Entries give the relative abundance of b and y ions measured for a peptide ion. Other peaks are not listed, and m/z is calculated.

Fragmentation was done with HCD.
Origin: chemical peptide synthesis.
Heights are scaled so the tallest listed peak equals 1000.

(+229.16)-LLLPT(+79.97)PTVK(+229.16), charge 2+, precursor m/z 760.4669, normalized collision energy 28
- 343.25 200 b_1
- 376.28 250 y_1
- 456.34 340 b_2
- 475.34 50 y_2
- 476.26 30 y_6++
- 532.80 10 y_7++
- 569.42 970 b_3
- 576.39 10 y_3
- 673.44 1000 y_4
- 847.49 50 b_5
- 951.51 170 y_6
- 1064.60 20 y_7
- 1144.66 20 b_8
- 1177.68 20 y_8

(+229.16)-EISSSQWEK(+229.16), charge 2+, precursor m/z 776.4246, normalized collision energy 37
- 359.21 1000 b_1
- 376.28 780 y_1
- 472.30 400 b_2
- 505.32 470 y_2
- 559.33 290 b_3
- 646.36 200 b_4
- 691.40 390 y_3
- 733.39 210 b_5
- 819.46 110 y_4
- 861.45 450 b_6
- 906.49 190 y_5
- 993.52 200 y_6
- 1047.53 190 b_7
- 1080.55 350 y_7
- 1176.57 220 b_8
- 1193.64 230 y_8

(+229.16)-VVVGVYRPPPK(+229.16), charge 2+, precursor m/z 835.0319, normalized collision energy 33
- 329.24 990 b_1
- 376.28 240 y_1
- 428.31 750 b_2
- 473.33 190 y_2
- 527.38 430 b_3
- 570.38 160 y_3
- 584.40 210 b_4
- 667.43 1000 y_4
- 670.92 60 y_10++
- 683.47 260 b_5
- 823.54 90 y_5
- 846.53 130 b_6
- 986.60 180 y_6
- 1002.63 400 b_7
- 1085.67 70 y_7
- 1142.69 510 y_8
- 1241.76 400 y_9
- 1340.83 560 y_10

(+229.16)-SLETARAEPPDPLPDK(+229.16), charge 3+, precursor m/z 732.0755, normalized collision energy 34
- 294.68 20 y_3++
- 317.20 20 b_1
- 376.28 130 y_1
- 444.26 30 b_6++
- 479.78 20 b_7++
- 544.30 210 b_8++
- 554.32 60 y_8++
- 559.33 20 b_3
- 588.36 170 y_3
- 592.83 20 b_9++
- 641.35 10 b_10++
- 698.87 660 b_11++
- 701.44 10 y_4
- 732.41 1000 y_11++
- 747.39 20 b_12++
- 798.49 220 y_5
- 803.94 30 b_13++
- 909.98 20 b_15++
- 1087.59 10 b_8
- 1107.62 20 y_8

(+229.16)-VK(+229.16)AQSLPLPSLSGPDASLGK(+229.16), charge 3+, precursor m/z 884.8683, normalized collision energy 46
- 329.24 150 b_1
- 343.75 60 b_2++
- 376.28 210 y_1
- 379.27 110 b_3++
- 433.30 500 y_2
- 443.30 610 b_4++
- 486.82 1000 b_5++
- 543.36 510 b_6++
- 546.38 200 y_3
- 591.88 60 b_7++
- 633.41 230 y_4
- 648.43 50 b_8++
- 686.50 170 b_2
- 704.45 210 y_5
- 757.53 110 b_3
- 819.48 40 y_6
- 885.59 190 b_4
- 916.53 70 y_7
- 972.62 210 b_5
- 1060.58 50 y_9
- 1085.71 90 b_6

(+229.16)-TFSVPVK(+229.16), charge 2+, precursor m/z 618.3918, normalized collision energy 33
- 331.22 230 b_1
- 376.28 230 y_1
- 475.34 20 y_2
- 478.29 130 b_2
- 565.32 350 b_3
- 572.40 1000 y_3
- 664.39 500 b_4
- 671.47 120 y_4
- 758.50 120 y_5
- 761.44 20 b_5
- 860.51 70 b_6
- 905.57 120 y_6

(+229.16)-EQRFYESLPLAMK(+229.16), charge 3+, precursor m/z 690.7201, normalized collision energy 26
- 322.19 20 b_3++
- 359.21 50 b_1
- 376.28 110 y_1
- 394.75 450 y_5++
- 451.29 40 y_6++
- 507.32 190 y_2
- 541.78 150 b_6++
- 578.35 350 y_3
- 585.29 170 b_7++
- 641.84 1000 b_8++
- 746.90 360 b_10++
- 782.42 330 b_11++
- 788.49 690 y_5
- 792.44 20 y_11++
- 847.94 100 b_12++
- 856.47 130 y_12++
- 901.57 30 y_6
- 988.61 60 y_7
- 1082.55 20 b_6
- 1169.58 30 b_7
- 1282.66 260 b_8